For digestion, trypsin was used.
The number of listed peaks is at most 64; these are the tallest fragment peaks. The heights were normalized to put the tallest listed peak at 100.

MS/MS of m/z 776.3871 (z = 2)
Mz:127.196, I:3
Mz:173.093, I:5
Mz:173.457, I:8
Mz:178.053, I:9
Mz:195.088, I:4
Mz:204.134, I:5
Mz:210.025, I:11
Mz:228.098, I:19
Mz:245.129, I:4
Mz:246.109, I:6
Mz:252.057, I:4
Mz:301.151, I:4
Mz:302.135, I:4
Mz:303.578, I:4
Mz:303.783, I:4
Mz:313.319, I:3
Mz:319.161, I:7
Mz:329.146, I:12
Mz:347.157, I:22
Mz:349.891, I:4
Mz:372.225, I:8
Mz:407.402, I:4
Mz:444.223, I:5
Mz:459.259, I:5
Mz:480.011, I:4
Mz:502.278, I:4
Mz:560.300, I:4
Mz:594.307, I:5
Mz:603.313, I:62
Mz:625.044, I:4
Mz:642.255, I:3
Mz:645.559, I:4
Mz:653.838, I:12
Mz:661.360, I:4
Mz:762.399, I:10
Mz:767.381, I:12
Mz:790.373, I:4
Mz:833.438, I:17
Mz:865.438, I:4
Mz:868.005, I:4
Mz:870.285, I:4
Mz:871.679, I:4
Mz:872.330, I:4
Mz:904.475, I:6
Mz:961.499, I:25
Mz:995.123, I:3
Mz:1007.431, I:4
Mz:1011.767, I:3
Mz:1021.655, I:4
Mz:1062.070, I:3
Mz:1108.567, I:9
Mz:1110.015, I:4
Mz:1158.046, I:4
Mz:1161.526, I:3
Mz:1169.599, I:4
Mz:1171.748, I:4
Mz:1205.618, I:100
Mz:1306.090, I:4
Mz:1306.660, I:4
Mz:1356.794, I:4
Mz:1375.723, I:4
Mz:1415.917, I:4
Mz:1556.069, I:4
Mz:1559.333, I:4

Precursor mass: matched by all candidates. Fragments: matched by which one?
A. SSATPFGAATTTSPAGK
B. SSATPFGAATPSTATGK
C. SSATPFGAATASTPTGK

Candidate A. b and y ions matched to peaks: 17 for A, 14 for B and 14 for C.

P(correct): 0.99
Ions assigned:
173.093 int. AT
204.134 y2
228.098 b3-H2O
245.129 int. PF
246.109 b3
301.151 int. GAAT
319.161 a4
329.146 b4-H2O
347.157 b4
372.225 y4
444.223 y10-NH3^2
459.259 y5
560.300 y6
594.307 y13-H2O^2
603.313 y13^2
653.838 y14^2
661.360 y7
762.399 y8
767.381 p-H2O^2
790.373 b9
833.438 y9
904.475 y10
961.499 y11
1108.567 y12
1205.618 y13
1306.660 y14